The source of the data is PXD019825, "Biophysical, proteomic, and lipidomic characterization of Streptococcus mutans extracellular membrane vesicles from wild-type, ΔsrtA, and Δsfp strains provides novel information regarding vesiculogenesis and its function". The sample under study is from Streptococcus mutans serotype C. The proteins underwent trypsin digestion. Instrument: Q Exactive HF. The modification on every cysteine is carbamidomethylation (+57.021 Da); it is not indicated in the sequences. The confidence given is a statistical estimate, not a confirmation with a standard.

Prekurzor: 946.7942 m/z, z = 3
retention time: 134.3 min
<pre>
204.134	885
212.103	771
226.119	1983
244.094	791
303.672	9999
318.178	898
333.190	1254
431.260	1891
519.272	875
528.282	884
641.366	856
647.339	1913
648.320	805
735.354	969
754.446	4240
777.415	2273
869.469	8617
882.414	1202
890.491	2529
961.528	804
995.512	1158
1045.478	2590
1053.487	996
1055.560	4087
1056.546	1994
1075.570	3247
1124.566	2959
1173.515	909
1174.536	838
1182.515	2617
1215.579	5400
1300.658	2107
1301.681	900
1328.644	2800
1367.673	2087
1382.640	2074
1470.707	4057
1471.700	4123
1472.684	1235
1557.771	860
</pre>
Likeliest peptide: RLEELIDWCIQTVENEYSELNKG - 0.99
Mods: only the fixed ones | Elemental formula: C123H192N32O43S | Calculated mass: 2837.3542 Da | Error: +2.3 ppm | Explained intensity: 44% | Backbone bonds with an ion: 15 of 22 | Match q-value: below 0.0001 | From protein: Mini-ribonuclease 3 (mrnC, A0AAX1K2I1)
Annotation:
  204.134 y2
  244.094 EN internal
  318.178 y3
  431.260 y4
  519.272 b8-H2O++
  528.282 b4
  641.366 b5
  647.339 y6
  754.446 b6
  869.469 b7
  1053.487 y9
  1055.560 b8
  1182.515 y10
  1215.579 b9
  1328.644 b10
  1382.640 y12
  1557.771 b12
Probable co-eluting peptide: KGYVTEVLANYEPSLQYFSEWWK (3+, m/z 946.46): y2 333.190, b7 777.415, y6 882.414, b8 890.491, b9 961.528, y7 1045.478, b10 1075.570, y11 1470.707